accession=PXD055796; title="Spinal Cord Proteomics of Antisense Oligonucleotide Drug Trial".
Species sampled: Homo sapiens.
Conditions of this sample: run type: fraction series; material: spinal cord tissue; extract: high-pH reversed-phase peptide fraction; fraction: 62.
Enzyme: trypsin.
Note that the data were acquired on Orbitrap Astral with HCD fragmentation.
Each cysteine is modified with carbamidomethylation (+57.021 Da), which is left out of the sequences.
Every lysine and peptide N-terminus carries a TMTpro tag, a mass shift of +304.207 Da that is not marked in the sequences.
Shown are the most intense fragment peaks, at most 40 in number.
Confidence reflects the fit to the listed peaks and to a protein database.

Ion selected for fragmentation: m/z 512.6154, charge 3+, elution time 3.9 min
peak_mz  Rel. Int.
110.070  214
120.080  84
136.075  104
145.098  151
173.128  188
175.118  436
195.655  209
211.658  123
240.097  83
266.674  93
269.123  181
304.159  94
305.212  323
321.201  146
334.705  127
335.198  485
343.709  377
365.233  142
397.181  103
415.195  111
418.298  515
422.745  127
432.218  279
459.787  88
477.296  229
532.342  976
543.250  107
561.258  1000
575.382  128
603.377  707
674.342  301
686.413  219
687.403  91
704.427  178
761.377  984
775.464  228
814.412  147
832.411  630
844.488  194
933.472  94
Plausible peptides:
1. LNATASLEQER	99%
PTMs: only the fixed ones
Chemical formula: C58[13C]7H111N17[15N]2O23
Intensity explained: 70%
Backbone bonds with an ion: 10 of 10
Protein's organism: Homo sapiens
Measured neutral mass: 1534.824 Da
Fragment ions: 175.118: y1; 304.159: y2; 432.218: y3; 561.258: y4; 674.342: y5; 761.377: y6; 832.411: y7; 933.472: y8; 418.298: b1; 532.342: b2; 603.377: b3; 704.427: b4; 775.464: b5; 415.195: y3-NH3; 543.250: y4-H2O; 814.412: y7-H2O; 686.413: b4-H2O; 687.403: b4-NH3; 844.488: b6-H2O; 575.382: a3; 305.212: cleaved tag